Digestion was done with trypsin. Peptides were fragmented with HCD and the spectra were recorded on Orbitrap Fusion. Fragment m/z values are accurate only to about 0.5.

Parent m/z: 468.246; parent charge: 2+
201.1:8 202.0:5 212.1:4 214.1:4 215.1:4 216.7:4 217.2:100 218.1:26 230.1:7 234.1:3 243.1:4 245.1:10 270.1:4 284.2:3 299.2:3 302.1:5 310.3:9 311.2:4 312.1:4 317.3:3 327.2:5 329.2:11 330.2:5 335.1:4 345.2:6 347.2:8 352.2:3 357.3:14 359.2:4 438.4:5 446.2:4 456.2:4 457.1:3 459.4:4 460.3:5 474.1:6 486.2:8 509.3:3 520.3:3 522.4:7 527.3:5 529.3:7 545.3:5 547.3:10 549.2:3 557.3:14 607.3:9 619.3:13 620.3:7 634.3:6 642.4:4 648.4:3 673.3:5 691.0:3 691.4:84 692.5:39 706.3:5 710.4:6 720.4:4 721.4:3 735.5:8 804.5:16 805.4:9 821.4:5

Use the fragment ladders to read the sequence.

Given a precursor m/z of 468.246 and a charge of 2+, the neutral mass equals 934.477 Da.

The y series goes from the C-terminus, and its starting value is water plus a proton (19.018):
y2 218.1: +199.1 = tentatively A + K/Q, order unknown
y3 347.2: +129.1 = E
y4 460.3: +113.1 = L/I
y5 547.3: +87.0 = S
y6 634.3: +87.0 = S
y7 691.4: +57.1 = G
y8 804.5: +113.1 = L/I
Last y -> MH+ (whole peptide): 131.0 = M

b series from the N-terminal end, starting value H+ (1.007):
b2 245.1: +244.1 = tentatively D + E, or F + P, or L/I + M, or M(+15.99) + P, order unknown
b3 302.1: +57.0 = G

Together the steps give MLGSSLE(199.1 Da), with each open stretch written as its mass. L stands for leucine or isoleucine, which have the same mass.

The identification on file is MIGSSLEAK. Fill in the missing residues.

199.1 Da is AK, whose residues add up to 199.132.
Whole peptide: calculated 934.479 Da, measured 934.477.

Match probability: 99%
Fragment assignments: 201.1 is y(2)-17, 217.2 is a(2), 218.1 is y(2), 245.1 is b(2), 284.2 is b(3)-18, 302.1 is b(3), 329.2 is y(3)-18, 347.2 is y(3), 460.3 is y(4), 529.3 is y(5)-18, 547.3 is y(5), 634.3 is y(6), 673.3 is y(7)-18, 691.4 is y(7), 692.5 is y(7) 13C, 804.5 is y(8), 805.4 is y(8) 13C